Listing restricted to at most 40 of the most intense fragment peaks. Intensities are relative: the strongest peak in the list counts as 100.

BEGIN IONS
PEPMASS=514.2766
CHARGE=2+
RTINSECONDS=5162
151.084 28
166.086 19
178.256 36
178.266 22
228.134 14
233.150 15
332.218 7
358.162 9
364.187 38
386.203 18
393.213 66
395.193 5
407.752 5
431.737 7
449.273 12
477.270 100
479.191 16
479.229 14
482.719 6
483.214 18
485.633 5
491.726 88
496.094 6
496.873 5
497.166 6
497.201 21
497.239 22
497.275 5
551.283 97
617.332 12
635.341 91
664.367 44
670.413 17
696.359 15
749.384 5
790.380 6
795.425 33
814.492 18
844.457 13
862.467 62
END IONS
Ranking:
1. SYLIGTNLF	0.50
2. SYLIGTNIF	0.50
Fragment matches for the first candidate: 166.086 [y1], 393.213 [y3], 551.283 [y5], 664.367 [y6], 364.187 [b3], 477.270 [b4], 635.341 [b6], 749.384 [b7], 862.467 [b8], 617.332 [b6-H2O], 844.457 [b8-H2O], 449.273 [a4], 228.134 [int(NL)], 386.203 [int(IGTN)]

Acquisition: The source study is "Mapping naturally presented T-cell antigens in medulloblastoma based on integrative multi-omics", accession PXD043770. This one is from Homo sapiens. Recorded for this sample: material: brain tumor tissue; clinical group: medulloblastoma; extract: HLA class I immunoprecipitation (W6/32). No digest: the peptides were measured without adding a protease. Fragmentation by CID; spectra measured on Orbitrap Fusion Lumos.